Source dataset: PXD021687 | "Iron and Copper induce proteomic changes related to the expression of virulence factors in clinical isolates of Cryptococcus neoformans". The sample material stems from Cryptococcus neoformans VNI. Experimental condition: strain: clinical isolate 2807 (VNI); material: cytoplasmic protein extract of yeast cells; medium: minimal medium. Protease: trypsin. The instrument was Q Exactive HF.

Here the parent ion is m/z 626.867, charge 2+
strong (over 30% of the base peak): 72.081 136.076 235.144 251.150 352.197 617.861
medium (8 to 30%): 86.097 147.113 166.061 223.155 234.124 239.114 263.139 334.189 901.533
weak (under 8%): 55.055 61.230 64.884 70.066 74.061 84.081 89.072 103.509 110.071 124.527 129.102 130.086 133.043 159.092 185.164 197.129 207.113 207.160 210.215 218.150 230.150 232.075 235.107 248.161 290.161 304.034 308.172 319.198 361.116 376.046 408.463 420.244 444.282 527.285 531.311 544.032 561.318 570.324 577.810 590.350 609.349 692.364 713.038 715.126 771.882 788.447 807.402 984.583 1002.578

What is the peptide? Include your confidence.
{"LHTPLTGITTAK": "secure, 99%"}

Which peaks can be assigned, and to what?
imm. P 70.066, imm. T 74.061, imm. K-17 84.081, imm. L/I 86.097, imm. H 110.071, y1-18 129.102, y1-17 130.086, y1 147.113, y2 218.150, a2 223.155, internal-HT 239.114, b2 251.150, y3 319.198, b3-18 334.189, b3 352.197, y4 420.244, y11-18^2 561.318, y11^2 570.324, y6 590.350, p-18^2 617.861, y9 901.533, y10 1002.578

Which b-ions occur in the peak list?
b2 and b3.

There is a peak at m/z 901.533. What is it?
You are looking at y9 at m/z 901.533, which corresponds to the last 9 residues (PLTGITTAK), charge 1+.

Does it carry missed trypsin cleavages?
None present.

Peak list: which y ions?
y1, y2, y3, y4, y6, y9, y10 and y11.